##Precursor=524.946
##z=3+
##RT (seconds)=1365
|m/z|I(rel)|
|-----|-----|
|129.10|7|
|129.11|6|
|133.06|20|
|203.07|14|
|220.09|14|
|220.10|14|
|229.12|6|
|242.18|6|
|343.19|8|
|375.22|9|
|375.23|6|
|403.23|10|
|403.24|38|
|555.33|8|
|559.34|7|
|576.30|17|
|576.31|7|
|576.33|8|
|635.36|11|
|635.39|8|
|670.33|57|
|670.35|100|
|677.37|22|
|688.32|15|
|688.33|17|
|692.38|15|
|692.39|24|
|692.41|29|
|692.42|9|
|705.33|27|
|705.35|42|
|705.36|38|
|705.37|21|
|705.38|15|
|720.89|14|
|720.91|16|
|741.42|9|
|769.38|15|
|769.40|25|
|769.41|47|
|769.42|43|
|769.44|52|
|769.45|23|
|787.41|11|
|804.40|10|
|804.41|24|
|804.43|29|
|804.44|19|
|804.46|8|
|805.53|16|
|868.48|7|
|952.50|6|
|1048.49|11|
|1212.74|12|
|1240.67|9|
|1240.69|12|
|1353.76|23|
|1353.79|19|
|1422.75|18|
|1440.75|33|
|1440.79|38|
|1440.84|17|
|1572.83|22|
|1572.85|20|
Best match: ADRVLDVVERSLSN
Conf.: almost certain
Could also be: nothing close
PTMs: none
Calculated mass: 1571.8267 Da
Explained intensity: 35%
Bonds covered: 8 of 13
Protein match: Ectonucleoside triphosphate diphosphohydrolase 1 (ENTPD1, P49961)
Location: 145-158
Species: Homo sapiens
Neutral mass: 1571.816 Da
Peak assignments: 133.06 y1+; 203.07 y2-NH3+; 220.09 y2+; 555.33 b5+; 576.31 y5+; 670.35 b6+; 677.37 b12++; 688.33 y6-NH3+; 705.36 y6+; 720.89 b13++; 769.42 b7+; 804.43 y7+; 868.48 b8+; 1240.67 b11+; 1353.76 b12+; 1422.75 b13-H2O+; 1440.79 b13+; 1572.83 parent+

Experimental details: Sample source (organism): Homo sapiens. Conditions of this sample: run type: fraction series; strain: IHW09072; material: HLA-homozygous B lymphoblastoid cells; medium: RPMI with 15% fetal bovine serum and sodium pyruvate; extract: HLA-DQ-bound peptides (SPVL3 antibody affinity eluate); fraction: RP-HPLC fraction 22. Sample preparation did not include digestion with a protease. These spectra were measured on TripleTOF 5600.